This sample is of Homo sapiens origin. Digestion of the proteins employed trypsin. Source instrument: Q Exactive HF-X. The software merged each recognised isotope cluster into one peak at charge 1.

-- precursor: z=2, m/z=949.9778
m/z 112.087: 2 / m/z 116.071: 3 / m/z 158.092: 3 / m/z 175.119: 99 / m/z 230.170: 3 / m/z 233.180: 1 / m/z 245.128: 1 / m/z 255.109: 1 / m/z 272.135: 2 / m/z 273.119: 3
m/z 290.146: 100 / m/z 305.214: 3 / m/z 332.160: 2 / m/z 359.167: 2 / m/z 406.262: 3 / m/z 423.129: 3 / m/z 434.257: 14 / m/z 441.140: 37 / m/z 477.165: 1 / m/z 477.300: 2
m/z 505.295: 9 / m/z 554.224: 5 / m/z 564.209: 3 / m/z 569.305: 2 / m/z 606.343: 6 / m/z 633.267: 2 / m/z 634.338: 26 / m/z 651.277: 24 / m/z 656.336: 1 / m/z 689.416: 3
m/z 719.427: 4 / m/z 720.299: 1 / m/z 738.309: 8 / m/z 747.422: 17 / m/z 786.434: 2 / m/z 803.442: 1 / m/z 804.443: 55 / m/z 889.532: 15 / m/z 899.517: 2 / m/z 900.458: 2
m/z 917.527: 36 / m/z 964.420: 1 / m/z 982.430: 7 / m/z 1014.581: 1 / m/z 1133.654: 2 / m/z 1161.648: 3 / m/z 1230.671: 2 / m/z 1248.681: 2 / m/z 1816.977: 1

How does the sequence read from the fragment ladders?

With m/z 949.9778 and charge 2+, the precursor has a neutral mass of 1897.941 Da.

We read the y series from the C-terminus, starting from water plus a proton (19.018):
y1 175.119: +156.101 = R
y2 290.146: +115.027 = D
y3 441.140: +150.994 = C(+47.98)
y4 554.224: +113.084 = L/I
y5 651.277: +97.053 = P
y6 738.309: +87.032 = S
y8 982.430: +244.121 = tentatively F + P, or L/I + M, order unknown
Subtract the last y ion from the whole peptide (MH+): 916.52 = a gap of unknown composition

The b series goes from the N-terminus, and its starting value is a proton (1.007):
b1 434.257: +433.250 = E with the terminal +304.21
b2 505.295: +71.038 = A
b3 634.338: +129.043 = E
b4 747.422: +113.084 = L/I
b5 804.443: +57.021 = G
b6 917.527: +113.084 = L/I
b7 1014.581: +97.054 = P
b8 1161.648: +147.067 = F
b9 1248.681: +87.033 = S

Matched peptide: (+304.21)-EAELGLPFSPLC(+47.98)DR. Calculated mass: 1897.942 Da. The ladders do not distinguish L from I.

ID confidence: strong, 90%
Identified fragments:
mz,ion
175.12,y1+
290.15,y2+
441.14,y3+
554.22,y4+
651.28,y5+
738.31,y6+
982.43,y8+
434.26,b1+
505.30,b2+
634.34,b3+
747.42,b4+
804.44,b5+
917.53,b6+
1014.58,b7+
1161.65,b8+
1248.68,b9+
158.09,y1-NH3+
272.14,y2-H2O+
273.12,y2-NH3+
423.13,y3-H2O+
633.27,y5-H2O+
720.30,y6-H2O+
964.42,y8-H2O+
786.43,b5-H2O+
899.52,b6-H2O+
1230.67,b9-H2O+
406.26,a1+
477.30,a2+
606.34,a3+
719.43,a4+
889.53,a6+
1133.65,a8+
245.13,internal PF
332.16,internal PFS
477.17,internal PLC(+47.98)D
112.09,imm R-NH3
305.21,tag ion